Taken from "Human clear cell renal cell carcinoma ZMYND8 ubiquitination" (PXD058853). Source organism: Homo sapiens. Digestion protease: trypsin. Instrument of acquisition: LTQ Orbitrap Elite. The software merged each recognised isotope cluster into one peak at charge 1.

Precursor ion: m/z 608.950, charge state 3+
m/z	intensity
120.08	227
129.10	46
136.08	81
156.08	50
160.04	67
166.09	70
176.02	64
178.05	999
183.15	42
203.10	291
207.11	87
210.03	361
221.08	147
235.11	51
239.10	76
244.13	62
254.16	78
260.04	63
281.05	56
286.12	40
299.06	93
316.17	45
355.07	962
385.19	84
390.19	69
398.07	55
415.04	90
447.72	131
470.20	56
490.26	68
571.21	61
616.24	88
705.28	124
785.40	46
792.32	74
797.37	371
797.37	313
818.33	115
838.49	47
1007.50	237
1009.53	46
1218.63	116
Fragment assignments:
  136.08 imm. Y
  203.10 y2+
  254.16 b2+
  286.12 int. PGM
  447.72 b7++
  797.37 b6+
  818.33 y8+
  1007.50 b8+
Best candidate: RPHDYQPLPGMSENPS
Assignment confidence: 85%
Close rivals: none of these (15%)
Chemical formula: C78H117N23O26S
Calculated mass: 1823.8261 Da
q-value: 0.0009
From protein: Splicing factor U2AF 65 kDa subunit (U2AF2, P26368)
Taxon: Homo sapiens
Measured neutral mass: 1823.828 Da
Cleavage: one end was not made by the enzyme
Stretches of unproven order: R1-P2, H3-Q6, P9-N14, P15-S16